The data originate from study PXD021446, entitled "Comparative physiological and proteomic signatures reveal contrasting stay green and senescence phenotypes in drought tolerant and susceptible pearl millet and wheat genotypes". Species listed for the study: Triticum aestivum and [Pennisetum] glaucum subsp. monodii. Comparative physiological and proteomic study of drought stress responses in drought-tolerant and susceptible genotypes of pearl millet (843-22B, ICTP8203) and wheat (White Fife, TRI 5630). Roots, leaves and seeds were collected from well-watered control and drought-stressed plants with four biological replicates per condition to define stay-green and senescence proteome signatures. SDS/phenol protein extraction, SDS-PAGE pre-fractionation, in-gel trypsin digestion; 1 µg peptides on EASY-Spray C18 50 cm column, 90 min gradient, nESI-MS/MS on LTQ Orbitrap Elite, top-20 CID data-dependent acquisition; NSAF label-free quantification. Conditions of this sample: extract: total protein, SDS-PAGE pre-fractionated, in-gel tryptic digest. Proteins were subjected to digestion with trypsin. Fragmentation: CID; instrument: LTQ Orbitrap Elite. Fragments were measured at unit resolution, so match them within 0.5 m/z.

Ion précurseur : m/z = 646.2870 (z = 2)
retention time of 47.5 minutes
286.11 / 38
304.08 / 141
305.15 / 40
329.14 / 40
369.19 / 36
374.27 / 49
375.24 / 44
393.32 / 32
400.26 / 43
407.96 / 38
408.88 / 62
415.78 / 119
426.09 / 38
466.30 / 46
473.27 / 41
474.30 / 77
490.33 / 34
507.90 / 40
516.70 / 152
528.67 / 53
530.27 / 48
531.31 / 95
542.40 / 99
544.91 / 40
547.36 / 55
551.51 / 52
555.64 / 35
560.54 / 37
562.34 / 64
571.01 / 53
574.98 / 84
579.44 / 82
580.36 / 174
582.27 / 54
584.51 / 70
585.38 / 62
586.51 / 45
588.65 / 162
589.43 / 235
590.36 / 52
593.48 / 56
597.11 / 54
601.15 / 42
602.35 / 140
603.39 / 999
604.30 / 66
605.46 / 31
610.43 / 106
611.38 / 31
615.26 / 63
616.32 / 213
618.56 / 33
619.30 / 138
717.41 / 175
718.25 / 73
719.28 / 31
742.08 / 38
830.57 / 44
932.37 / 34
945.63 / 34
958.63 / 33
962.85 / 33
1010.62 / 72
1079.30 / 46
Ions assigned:
mz,ion
466.30,y3
580.36,y4
717.41,y5
830.57,y6
415.78,y6^2+
945.63,y7
516.70,y8^2+
588.65,y10^2+
562.34,y4-H2O
329.14,b4-H2O
718.25,y5 iso1
Best match: DGSSDIHNYQR 0.99
Modifications: none
Precursor mass error: +0.4 ppm
Share of listed intensity explained: 20%
Backbone bonds with an ion: 7 of 10
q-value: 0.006
From protein: glutathione transferase (CFC21_063300, A0A9R1KJ03)
Protein positions: 279-289
Order not shown by the fragments: G2-S3, Y9-R11